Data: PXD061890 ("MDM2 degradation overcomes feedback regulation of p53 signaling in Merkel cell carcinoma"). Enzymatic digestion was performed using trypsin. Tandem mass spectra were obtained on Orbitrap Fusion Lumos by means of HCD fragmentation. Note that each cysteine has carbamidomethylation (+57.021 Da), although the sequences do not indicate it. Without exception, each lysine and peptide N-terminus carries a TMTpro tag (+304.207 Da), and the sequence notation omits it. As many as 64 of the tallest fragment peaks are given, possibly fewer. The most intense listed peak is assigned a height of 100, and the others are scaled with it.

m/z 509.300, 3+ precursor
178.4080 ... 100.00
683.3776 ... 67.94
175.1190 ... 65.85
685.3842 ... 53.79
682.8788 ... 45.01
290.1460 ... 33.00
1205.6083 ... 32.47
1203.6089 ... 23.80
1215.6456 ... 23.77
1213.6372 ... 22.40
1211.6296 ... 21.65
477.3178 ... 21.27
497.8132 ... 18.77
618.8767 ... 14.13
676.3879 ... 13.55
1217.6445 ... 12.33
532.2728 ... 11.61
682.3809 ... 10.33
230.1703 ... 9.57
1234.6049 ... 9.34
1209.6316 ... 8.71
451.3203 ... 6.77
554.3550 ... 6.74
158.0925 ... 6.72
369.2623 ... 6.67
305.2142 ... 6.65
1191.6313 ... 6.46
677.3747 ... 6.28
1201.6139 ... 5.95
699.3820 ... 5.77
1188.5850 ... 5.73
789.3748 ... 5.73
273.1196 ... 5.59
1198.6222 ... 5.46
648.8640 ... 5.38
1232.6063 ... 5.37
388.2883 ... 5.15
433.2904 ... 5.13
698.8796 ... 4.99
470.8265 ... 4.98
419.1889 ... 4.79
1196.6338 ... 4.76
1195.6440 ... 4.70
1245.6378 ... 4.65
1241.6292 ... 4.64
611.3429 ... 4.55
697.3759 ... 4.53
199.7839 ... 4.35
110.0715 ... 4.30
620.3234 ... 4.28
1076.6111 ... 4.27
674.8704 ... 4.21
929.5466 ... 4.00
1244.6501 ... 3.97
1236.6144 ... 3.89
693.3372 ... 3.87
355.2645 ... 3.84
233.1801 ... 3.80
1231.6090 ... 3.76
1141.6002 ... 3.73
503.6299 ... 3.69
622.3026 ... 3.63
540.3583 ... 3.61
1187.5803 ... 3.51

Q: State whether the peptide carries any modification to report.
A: No.

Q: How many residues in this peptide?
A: 7 residues.

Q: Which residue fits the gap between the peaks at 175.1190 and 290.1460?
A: A gap of 115.0270 fits aspartate (D), residue mass 115.0269.

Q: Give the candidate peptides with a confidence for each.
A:
1. KQEIEDR | probable
2. KQELEDR | outside chance
Leucine and isoleucine cannot be told apart here.

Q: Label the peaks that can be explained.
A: 158.0925 y_1-NH3, 175.1190 y_1, 273.1196 y_2-NH3, 290.1460 y_2, 305.2142 tag ion, 369.2623 b_1^2, 419.1889 y_3, 433.2904 b_2^2, 497.8132 b_3^2, 532.2728 y_4, 554.3550 b_4^2, 618.8767 b_5^2, 676.3879 b_6^2, 789.3748 y_6

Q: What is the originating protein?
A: Nesprin-2 (SYNE2, Q8WXH0), residues 5909 to 5915; number of other genes with the same peptide: 1.

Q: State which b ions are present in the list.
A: b1, b2, b3, b4, b5 and b6.

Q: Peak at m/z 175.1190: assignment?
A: m/z 175.1190 = y_1; the last residue (R), charge 1+.